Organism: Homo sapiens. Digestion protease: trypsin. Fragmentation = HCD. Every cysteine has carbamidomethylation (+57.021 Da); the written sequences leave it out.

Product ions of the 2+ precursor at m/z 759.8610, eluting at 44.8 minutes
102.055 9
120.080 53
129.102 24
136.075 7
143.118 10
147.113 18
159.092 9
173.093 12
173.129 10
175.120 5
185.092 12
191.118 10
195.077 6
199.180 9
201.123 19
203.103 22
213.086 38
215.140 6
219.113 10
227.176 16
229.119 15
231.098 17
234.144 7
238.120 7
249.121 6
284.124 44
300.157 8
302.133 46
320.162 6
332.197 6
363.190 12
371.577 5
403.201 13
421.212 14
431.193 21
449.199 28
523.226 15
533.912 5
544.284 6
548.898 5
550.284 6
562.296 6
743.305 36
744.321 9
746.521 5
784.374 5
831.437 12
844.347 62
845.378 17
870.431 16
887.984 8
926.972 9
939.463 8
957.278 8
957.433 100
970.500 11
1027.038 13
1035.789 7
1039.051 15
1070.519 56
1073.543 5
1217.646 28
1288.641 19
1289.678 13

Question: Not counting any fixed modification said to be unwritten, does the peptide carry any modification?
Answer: Nope.

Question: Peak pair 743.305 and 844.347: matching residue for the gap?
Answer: A residue mass of 101.048, that of threonine (T), matches the observed gap of 101.042.

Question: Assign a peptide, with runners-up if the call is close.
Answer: ETAFILTGYCTDK
Match confidence: very strong, 99%
Other possibilities: none in contention

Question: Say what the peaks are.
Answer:
mz,ion
957.43,y8
844.35,y7
1070.52,y9
120.08,Imm-F
302.13,b3
284.12,b3-H2O
213.09,b2-H2O
743.31,y6
449.20,b4
129.10,y1-H2O
203.10,a2
431.19,b4-H2O
1288.64,y11
147.11,y1
231.10,b2
227.18,internal IL
523.23,y4
421.21,a4
173.09,internal TA
363.19,y3
191.12,internal AF-CO
219.11,internal AF
199.18,internal IL-CO
102.06,a1
136.08,Imm-Y
215.14,internal LT
320.16,internal TAF
332.20,internal AFI
544.28,b5-H2O
562.30,b5